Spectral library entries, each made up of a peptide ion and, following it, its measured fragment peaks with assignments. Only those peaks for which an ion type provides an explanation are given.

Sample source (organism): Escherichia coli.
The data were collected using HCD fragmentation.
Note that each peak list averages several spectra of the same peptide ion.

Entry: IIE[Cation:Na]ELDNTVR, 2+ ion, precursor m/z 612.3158
102.055 9.1 imm(E)
112.087 8.8 imm(R-NH3)
158.093 12.7 y1-NH3
173.128 4.1 internal TV-CO
175.119 100.0 y1
199.181 41.0 a2
201.124 5.5 internal TV
215.139 9.0 internal EL-CO
216.098 3.9 internal NT
227.176 16.9 b2
243.133 6.0 internal EL
257.161 4.1 y2-NH3
274.189 7.8 y2
350.206 4.3 a3
375.235 3.8 y3
378.198 7.4 b3
472.252 10.9 y4-NH3
479.249 7.6 a4
489.280 28.1 y4
507.241 8.0 b4
555.771 11.2 y9^2
587.280 3.3 y5-NH3
603.307 6.4 p-H2O^2
603.817 5.4 p-H2O^2 iso1
717.392 5.2 y6
735.354 25.8 b6
846.434 7.4 y7
849.399 5.0 b7
922.448 14.8 a8
932.430 3.1 b8-H2O
950.448 10.2 b8
980.427 18.7 y8-NH3
1021.516 18.5 a9
1049.517 6.7 b9
1093.510 10.4 y9-NH3
Match probability: 99%